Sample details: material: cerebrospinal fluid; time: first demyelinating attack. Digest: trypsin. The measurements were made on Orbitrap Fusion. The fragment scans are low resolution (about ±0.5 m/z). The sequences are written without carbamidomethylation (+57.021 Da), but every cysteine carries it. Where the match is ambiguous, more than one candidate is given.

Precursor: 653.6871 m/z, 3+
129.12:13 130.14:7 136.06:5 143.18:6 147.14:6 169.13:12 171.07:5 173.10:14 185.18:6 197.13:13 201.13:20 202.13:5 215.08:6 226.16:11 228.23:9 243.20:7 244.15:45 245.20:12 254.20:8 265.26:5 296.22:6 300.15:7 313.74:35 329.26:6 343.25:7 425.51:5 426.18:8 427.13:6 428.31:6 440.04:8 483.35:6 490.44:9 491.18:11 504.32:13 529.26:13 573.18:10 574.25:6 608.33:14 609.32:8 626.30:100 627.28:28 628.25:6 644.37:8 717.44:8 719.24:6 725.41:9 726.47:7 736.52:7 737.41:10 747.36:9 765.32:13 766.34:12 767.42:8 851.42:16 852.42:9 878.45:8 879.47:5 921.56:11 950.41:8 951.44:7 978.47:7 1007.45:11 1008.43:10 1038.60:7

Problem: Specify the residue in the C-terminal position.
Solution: Lysine, K.

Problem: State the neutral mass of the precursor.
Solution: A neutral mass of 1958.039 Da follows from (m/z − 1.00728) × 3.

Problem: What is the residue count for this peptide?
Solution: It contains 20 residues.

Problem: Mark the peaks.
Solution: b13++ = 626.30 | y2+ = 244.15 | y1-H2O+ = 129.12 | y15++ = 765.32 | y2-H2O+ = 226.16 | b8+ = 725.41 | y4+ = 428.31 | y1+ = 147.14 | b4-H2O+ = 265.26

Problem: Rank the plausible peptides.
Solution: GGPAM(+15.99)TPPSPKRGPAIPSPK
Confidence: fairly confident

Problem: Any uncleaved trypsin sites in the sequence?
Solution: Number missed: 2, directly after K11 and R12.

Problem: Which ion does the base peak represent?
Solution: That peak, m/z 626.30, is b13++: the first 13 residues (GGPAMTPPSPKRG), charge 2+.